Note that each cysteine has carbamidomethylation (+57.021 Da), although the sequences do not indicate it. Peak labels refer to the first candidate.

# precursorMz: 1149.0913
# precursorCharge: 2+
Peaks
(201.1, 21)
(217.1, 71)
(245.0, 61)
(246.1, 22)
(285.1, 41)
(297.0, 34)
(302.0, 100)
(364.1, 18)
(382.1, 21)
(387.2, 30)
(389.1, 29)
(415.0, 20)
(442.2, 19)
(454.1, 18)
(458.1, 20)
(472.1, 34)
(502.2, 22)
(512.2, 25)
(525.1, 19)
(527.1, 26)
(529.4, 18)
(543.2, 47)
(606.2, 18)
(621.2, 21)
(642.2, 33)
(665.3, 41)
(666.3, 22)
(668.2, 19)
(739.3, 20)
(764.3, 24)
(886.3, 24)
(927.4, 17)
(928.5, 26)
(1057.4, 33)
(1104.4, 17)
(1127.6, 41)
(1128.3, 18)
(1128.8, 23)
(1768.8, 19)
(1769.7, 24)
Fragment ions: y3 +LEK = 389.1; y4 +L = 502.2; y5 +Y = 665.3; y6 +V = 764.3; y7 +Y = 927.4; y9 +AE = 1127.6; y16 = 1768.8; b2 +ML = 245.0; b3 +G = 302.0; b4 +I = 415.0; b5-NH3 = 512.2; a2 = 217.1; a4 = 387.2; y5 isotope = 666.3; y16 isotope = 1769.7
Sequence: MLGINPSTGEAVAEYVYLLEK (99%)
Modified residues: none
Chemical formula: C104H165N23O33S
Theoretical neutral mass: 2296.1661 Da
Matched intensity: 47%
Backbone bonds with an ion: 10 of 20
Protein match: Hemolysin-type calcium-binding region (Tery_3467, Q10YW6)
Location: 509-529
Protein's organism: Trichodesmium erythraeum
Order taken from the database: M1-L2, P6-V12, A13-E14, L19-K21

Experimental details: The material is from Trichodesmium erythraeum IMS101. Sample details: strain: IMS101. The digest was prepared with trypsin. Instrument | Orbitrap Fusion. Fragment tolerance: 0.5 m/z.